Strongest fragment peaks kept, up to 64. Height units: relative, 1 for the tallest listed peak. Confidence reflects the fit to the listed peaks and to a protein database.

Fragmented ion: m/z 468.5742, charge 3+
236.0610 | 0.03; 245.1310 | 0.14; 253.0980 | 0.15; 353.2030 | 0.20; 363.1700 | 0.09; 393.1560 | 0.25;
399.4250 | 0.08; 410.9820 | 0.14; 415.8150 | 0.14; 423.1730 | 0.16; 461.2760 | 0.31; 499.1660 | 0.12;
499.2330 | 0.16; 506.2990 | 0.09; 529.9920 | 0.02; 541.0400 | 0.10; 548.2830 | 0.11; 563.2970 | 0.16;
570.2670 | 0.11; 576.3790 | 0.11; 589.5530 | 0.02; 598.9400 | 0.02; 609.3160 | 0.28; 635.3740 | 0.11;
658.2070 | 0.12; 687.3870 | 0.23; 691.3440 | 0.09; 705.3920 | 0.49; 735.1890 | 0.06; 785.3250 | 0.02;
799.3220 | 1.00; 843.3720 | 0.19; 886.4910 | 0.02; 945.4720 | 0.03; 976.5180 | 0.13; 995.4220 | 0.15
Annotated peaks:
253.0980  b2
353.2030  y6 2+
363.1700  int. FSQ
461.2760  y4
499.2330  b4
570.2670  b5
687.3870  y6-H2O
705.3920  y6
Peptide candidates: {"DHFVAEPFSQVK": "90%"}
Modified residues: none; Theoretical neutral mass: 1402.6881 Da; Order not shown by the fragments: D1-H2, F3-V4, P7-F8, S9-K12

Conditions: The sample material stems from Flavobacterium johnsoniae. Protease used: trypsin. Spectra from timsTOF Pro.